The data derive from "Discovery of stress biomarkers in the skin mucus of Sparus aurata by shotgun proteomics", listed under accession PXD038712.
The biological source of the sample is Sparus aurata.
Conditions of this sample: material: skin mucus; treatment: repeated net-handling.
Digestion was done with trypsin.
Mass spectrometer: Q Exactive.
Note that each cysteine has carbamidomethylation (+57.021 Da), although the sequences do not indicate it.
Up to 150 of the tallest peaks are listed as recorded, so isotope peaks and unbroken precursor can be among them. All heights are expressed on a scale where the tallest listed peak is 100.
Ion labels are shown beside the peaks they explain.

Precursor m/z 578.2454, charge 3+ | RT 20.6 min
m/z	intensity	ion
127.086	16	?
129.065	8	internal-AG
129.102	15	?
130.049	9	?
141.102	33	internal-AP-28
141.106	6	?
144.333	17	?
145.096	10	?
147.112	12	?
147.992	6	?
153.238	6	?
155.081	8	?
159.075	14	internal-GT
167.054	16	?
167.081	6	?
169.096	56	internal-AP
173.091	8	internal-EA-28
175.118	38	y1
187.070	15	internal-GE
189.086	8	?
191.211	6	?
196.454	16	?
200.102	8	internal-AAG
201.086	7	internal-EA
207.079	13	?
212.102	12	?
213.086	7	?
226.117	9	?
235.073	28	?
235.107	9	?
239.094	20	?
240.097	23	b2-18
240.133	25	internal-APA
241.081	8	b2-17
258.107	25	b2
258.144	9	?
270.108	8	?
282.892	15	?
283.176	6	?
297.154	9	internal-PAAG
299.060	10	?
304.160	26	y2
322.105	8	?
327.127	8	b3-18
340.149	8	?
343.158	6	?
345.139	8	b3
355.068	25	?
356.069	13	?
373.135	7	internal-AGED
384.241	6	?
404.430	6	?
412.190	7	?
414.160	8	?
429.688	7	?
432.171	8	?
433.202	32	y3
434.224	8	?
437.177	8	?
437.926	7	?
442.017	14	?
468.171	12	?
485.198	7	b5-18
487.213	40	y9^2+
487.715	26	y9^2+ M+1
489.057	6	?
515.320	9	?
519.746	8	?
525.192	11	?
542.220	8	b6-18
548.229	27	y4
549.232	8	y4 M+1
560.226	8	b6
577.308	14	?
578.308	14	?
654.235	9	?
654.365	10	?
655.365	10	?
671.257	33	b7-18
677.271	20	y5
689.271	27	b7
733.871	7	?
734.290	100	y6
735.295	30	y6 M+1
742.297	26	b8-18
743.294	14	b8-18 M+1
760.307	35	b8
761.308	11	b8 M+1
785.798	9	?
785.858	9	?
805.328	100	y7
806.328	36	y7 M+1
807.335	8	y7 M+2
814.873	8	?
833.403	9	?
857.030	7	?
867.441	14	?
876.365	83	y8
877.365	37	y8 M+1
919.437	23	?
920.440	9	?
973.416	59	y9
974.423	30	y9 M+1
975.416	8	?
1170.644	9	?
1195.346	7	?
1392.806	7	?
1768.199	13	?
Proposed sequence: QESGTGEAPAAGEDEER
Assignment confidence: 99%
Mods: none; Elemental formula: C67H105N21O33; Calculated monoisotopic mass: 1731.7184 Da; Precursor mass error: -2.3 ppm; Source protein: Density-regulated protein (DENR, A0A671UNI0); Position in protein: 72-88; Organism: Sparus aurata; Precursor neutral mass: 1731.714 Da; Order not shown by the fragments: Q1-E2, G4-G6